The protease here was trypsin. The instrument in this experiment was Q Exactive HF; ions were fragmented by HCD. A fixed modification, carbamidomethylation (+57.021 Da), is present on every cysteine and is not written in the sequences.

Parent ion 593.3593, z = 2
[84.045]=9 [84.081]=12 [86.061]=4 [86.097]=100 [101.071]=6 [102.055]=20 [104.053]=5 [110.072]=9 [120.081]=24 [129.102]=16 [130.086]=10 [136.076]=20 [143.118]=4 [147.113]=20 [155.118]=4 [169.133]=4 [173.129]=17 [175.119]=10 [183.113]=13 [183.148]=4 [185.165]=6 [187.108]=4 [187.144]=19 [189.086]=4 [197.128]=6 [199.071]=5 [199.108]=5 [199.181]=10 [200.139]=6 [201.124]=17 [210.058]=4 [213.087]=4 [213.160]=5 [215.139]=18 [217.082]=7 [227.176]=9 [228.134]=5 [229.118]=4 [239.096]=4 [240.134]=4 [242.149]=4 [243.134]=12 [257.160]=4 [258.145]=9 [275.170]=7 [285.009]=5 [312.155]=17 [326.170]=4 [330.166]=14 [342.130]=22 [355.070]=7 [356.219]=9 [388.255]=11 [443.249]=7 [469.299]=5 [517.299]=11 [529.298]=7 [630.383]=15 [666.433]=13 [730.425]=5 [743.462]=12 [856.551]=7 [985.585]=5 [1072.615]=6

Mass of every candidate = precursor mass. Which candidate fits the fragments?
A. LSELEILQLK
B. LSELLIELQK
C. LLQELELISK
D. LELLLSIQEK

B. b and y ions matched in the spectrum: 9 for A, 12 for B, 3 for C and 6 for D.

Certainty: 0.99
Assignments:
| m/z | ion |
|---|---|
| 86.097 | imm L/I |
| 147.113 | y1 |
| 102.055 | imm E |
| 215.139 | internal EL-CO |
| 312.155 | b3-H2O |
| 173.129 | a2 |
| 201.124 | b2 |
| 129.102 | y1-H2O |
| 630.383 | y5 |
| 330.166 | b3 |
| 183.113 | b2-H2O |
| 84.081 | imm K-NH3 |
| 743.462 | y6 |
| 243.134 | internal EL |
| 388.255 | y3 |
| 517.299 | y4 |
| 199.181 | internal LL-CO |
| 130.086 | y1-NH3 |
| 356.219 | internal ELL |
| 84.045 | imm E-H2O |
| 258.145 | y2-NH3 |
| 227.176 | internal LL |
| 217.082 | internal SE |
| 443.249 | b4 |
| 275.170 | y2 |
| 856.551 | y7 |
| 101.071 | imm Q |
| 1072.615 | y9 |
| 199.071 | internal SE-H2O |
| 985.585 | y8 |
| 469.299 | internal ELLI |
| 242.149 | internal LQ |
| 257.160 | y2-H2O |
| 189.086 | internal SE-CO |